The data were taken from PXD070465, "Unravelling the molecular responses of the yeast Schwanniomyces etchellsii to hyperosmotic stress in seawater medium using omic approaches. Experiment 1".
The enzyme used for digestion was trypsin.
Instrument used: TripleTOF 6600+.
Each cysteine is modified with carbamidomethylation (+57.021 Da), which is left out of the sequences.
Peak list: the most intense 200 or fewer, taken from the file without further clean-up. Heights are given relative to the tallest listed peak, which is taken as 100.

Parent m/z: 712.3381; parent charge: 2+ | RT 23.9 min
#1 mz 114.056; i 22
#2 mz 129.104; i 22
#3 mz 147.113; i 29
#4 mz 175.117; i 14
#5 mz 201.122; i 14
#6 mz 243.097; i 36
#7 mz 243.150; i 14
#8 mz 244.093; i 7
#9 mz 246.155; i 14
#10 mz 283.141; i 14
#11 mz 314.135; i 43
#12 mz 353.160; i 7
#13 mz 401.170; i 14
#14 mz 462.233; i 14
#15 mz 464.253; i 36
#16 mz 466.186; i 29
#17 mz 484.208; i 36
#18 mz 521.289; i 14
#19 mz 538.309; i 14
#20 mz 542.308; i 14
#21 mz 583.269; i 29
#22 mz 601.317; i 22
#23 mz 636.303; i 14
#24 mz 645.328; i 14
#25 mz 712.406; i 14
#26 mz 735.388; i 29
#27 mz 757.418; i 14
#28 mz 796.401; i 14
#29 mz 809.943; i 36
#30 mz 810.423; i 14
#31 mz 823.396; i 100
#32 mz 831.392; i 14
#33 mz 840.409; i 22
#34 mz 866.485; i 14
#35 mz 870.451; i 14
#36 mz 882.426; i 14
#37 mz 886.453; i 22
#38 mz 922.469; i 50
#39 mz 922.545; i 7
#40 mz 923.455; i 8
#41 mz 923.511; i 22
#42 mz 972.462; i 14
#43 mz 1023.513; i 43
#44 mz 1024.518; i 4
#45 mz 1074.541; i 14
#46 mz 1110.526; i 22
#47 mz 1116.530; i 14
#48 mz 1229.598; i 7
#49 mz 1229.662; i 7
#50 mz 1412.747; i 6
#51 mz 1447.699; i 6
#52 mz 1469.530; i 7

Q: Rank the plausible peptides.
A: [+42.0106]-AEASTVETEFAAR
P(correct): 0.99

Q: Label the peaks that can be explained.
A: 823.396 -> y7, 922.469 -> y8, 314.135 -> b3, 1023.513 -> y9, 243.097 -> b2, 464.253 -> y4, 484.208 -> b5-H2O, 583.269 -> b6-H2O, 114.056 -> b1, 1110.526 -> y10, 175.117 -> y1, 201.122 -> internal TV, 246.155 -> y2, 401.170 -> b4, 1024.518 -> y9 isotope